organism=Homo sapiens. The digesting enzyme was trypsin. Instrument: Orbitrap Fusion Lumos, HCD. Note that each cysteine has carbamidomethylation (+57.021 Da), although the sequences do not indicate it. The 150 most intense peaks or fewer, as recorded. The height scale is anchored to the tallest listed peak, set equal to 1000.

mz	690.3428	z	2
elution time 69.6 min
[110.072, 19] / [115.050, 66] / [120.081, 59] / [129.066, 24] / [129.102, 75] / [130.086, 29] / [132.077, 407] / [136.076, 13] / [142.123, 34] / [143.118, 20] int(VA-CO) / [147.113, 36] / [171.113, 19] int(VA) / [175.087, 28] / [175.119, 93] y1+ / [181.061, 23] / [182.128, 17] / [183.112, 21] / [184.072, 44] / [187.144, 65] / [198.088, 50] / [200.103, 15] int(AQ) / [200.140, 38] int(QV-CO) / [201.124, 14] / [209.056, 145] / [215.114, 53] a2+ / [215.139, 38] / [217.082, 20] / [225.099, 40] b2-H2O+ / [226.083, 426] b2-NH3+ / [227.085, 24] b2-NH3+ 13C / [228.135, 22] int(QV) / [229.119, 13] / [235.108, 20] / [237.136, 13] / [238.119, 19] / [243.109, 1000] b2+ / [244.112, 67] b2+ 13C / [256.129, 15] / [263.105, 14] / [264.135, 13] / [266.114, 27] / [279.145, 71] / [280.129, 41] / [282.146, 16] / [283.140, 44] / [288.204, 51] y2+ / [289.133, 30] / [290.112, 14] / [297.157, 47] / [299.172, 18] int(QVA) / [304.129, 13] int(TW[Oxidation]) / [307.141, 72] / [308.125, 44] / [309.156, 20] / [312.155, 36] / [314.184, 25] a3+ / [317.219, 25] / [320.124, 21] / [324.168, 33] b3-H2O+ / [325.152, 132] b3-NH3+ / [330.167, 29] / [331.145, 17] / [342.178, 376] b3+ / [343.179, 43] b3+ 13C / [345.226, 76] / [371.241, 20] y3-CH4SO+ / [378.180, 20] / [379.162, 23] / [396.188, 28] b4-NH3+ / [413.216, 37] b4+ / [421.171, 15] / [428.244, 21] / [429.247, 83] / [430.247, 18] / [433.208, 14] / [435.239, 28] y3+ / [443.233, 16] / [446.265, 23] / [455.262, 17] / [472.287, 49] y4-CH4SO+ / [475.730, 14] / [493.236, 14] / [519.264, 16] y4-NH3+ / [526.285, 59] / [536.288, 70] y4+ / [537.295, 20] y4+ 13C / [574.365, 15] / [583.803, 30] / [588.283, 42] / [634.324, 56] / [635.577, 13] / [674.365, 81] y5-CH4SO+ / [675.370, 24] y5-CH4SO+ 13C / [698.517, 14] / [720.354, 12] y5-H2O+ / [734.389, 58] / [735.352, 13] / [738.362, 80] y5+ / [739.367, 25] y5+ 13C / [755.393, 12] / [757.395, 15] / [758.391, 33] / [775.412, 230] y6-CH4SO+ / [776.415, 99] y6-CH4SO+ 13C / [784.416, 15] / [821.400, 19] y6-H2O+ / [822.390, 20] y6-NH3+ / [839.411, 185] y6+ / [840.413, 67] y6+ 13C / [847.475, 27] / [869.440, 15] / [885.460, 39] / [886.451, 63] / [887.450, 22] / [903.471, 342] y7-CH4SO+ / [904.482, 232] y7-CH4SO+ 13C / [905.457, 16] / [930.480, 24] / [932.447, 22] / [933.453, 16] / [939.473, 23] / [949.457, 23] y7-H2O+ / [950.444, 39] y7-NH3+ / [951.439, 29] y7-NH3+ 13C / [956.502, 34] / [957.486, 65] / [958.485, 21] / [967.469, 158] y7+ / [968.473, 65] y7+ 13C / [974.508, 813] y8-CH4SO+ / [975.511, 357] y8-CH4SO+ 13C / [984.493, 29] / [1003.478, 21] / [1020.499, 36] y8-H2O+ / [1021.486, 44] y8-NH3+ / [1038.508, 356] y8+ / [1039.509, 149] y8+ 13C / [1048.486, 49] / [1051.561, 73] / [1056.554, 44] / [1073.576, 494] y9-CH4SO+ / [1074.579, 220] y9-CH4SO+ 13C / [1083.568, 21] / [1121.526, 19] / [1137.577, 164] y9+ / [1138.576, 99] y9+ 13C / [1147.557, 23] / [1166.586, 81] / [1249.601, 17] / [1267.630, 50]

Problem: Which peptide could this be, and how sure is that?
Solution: NQVAQTW[Oxidation]TM[Oxidation]LR [good]

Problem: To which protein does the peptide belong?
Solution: GATOR2 complex protein WDR24 (WDR24, Q96S15), residues 443 to 453.